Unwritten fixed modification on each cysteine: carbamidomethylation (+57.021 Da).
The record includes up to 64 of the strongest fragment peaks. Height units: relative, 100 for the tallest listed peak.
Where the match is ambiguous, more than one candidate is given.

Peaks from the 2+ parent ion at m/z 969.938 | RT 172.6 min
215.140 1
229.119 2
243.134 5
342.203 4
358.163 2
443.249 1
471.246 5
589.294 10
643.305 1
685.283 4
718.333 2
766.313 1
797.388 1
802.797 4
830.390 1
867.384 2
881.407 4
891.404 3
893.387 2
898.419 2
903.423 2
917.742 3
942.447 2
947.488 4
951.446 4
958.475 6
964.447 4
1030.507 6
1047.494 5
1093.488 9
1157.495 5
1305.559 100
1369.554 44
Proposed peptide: LEVEVPDEM[Oxidation]YEPWMR, probability 0.99
PTMs: oxidation on M9
Elemental formula: C86H127N19O28S2
Theoretical neutral mass: 1937.8539 Da
Backbone bonds with an ion: 8 of 14
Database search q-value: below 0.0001
Source protein: Uncharacterized protein (BN1205_008890, B9PVN7)
Stretches of unproven order: L1-E2, P6-D7, E8-M9, P12-R15
Interpreted peaks:
589.29  y(4)
718.33  y(5)
881.41  y(6)
1157.50  y(8)
1369.55  y(10)
685.28  y(10)^2+
243.13  b(2)
342.20  b(3)
471.25  b(4)
1305.56  y(10)-CH4SO
215.14  a(2)
443.25  a(4)
358.16  int EVE

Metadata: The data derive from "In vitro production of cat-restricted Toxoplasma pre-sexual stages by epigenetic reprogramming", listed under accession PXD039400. The study covers Homo sapiens and Toxoplasma gondii RH. Conditions of this sample: strain: RH AP2XII-1 mAID / AP2XI-2 mAID; material: infected human foreskin fibroblast cells; genotype: AP2XII-1 and AP2XI-2 conditional double knockdown (auxin-inducible degron); treatment: indole-3-acetic acid (AP2 depletion); time: 48 h; medium: DMEM with 10% fetal bovine serum. Digestion of the proteins employed trypsin. Spectra from Q Exactive HF.